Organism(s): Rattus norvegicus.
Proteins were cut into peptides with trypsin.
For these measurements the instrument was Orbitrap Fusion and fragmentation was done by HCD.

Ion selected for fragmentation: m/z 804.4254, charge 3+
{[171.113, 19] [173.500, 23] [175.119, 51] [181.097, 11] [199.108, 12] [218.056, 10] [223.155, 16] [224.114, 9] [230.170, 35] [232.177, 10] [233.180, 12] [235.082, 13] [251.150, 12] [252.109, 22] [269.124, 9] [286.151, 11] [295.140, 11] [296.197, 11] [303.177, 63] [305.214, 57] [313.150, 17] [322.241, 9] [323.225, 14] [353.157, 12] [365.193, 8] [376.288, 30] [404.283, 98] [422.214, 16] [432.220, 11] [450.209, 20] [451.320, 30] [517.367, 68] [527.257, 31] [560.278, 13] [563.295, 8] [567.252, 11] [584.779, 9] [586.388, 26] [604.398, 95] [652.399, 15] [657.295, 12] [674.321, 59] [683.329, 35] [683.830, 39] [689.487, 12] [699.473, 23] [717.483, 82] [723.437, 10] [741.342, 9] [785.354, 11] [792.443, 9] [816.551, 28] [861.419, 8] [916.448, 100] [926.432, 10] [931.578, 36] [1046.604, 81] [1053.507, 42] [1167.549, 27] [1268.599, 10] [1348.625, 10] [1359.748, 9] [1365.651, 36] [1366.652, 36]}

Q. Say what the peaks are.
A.
m/z 175.119: y1
m/z 303.177: y2
m/z 432.220: y3
m/z 560.278: y4
m/z 674.321: y5
m/z 916.448: y7
m/z 1053.507: y8
m/z 527.257: y8++
m/z 1167.549: y9
m/z 1268.599: y10
m/z 1365.651: y11
m/z 683.329: y11++
m/z 404.283: b1
m/z 517.367: b2
m/z 604.398: b3
m/z 717.483: b4
m/z 816.551: b5
m/z 931.578: b6
m/z 1046.604: b7
m/z 286.151: y2-NH3
m/z 657.295: y5-NH3
m/z 785.354: y6-H2O
m/z 450.209: y7-NH3++
m/z 1348.625: y11-NH3
m/z 586.388: b3-H2O
m/z 699.473: b4-H2O
m/z 376.288: a1
m/z 689.487: a4
m/z 171.113: int. PT-CO
m/z 181.097: int. PT-H2O
m/z 199.108: int. PT
m/z 223.155: int. HI-CO
m/z 224.114: int. NH-CO
m/z 251.150: int. HI
m/z 252.109: int. NH
m/z 295.140: int. PTN-H2O
m/z 313.150: int. PTN
m/z 353.157: int. TNH
m/z 365.193: int. NHI
m/z 563.295: int. PTNHI
m/z 305.214: whole tag
m/z 683.830: y11++ isotope
m/z 1366.652: y11 isotope

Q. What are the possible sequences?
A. [+304.2071]-VLSLVDDPTNHIENQEQR [90%]

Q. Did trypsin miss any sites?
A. Missed sites: 0.

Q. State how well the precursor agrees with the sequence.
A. The calculated m/z is 804.4210, so the error is +5.4 ppm.

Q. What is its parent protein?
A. Large ribosomal subunit protein mL37 (Mrpl37, Q6AXT0), residues 136 to 153.

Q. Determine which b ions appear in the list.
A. b1, b2, b3, b4, b5, b6 and b7.